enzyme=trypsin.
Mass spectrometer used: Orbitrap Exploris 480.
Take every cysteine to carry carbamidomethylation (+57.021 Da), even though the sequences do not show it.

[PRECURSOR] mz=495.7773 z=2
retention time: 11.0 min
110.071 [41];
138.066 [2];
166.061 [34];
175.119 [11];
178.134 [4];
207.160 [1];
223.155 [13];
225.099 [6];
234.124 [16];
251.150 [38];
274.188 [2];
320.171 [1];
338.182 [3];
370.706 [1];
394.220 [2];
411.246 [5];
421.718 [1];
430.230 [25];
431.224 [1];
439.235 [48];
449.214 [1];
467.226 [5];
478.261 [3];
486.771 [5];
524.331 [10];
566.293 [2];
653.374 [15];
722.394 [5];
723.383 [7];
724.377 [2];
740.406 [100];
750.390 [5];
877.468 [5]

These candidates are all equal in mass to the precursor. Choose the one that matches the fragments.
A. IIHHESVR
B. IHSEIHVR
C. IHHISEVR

B
Compare the matched b and y ions: 5 for A, 12 for B and 7 for C.

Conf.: 99%
Peak labels: 175.119 y1 +R, 274.188 y2 +V, 411.246 y3 +H, 524.331 y4 +I, 653.374 y5 +E, 740.406 y6 +S, 370.706 y6(2+), 877.468 y7 +H, 439.235 y7(2+), 251.150 b2 +IH, 338.182 b3 +S, 467.226 b4 +E, 394.220 y3-NH3, 722.394 y6-H2O, 723.383 y6-NH3, 430.230 y7-H2O(2+), 320.171 b3-H2O, 449.214 b4-H2O, 223.155 a2, 486.771 precursor-H2O(2+), 225.099 internal HS, 110.071 immonium H